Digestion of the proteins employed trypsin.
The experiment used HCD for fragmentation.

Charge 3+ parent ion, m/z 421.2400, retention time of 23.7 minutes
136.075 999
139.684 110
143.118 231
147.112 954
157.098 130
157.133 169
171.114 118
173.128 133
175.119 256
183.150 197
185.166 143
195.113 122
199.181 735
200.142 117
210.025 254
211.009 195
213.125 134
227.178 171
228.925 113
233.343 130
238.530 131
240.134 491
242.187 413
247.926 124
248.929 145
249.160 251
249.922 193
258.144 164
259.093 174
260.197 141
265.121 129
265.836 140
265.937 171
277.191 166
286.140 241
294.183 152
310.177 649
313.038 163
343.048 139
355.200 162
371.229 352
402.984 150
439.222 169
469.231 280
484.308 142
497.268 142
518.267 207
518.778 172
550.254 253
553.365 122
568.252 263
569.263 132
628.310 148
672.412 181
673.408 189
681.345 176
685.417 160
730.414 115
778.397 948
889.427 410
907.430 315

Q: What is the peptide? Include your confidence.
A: IIKEPLEEYK (confidence 99%)

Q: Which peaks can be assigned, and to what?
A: 136.08: immonium Y | 147.11: y(1) | 199.18: a(2) | 227.18: b(2) | 240.13: int KE-H2O | 242.19: int IK | 258.14: int KE | 259.09: int EE | 310.18: y(2) | 371.23: int IKE | 439.22: y(3) | 469.23: int EPLE | 484.31: b(4) | 518.27: y(8)^2+ | 550.25: y(4)-H2O | 568.25: y(4) | 681.35: y(5) | 778.40: y(6) | 889.43: y(7)-H2O | 907.43: y(7)

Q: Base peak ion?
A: Assignment for m/z 136.075: immonium Y, i.e. the immonium ion of tyrosine.

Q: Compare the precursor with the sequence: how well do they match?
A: Calculated m/z: 421.2395; error: +1.3 ppm.

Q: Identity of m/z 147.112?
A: The peak at m/z 147.112 is the ion y(1), which here means the last residue (K), charge 1+.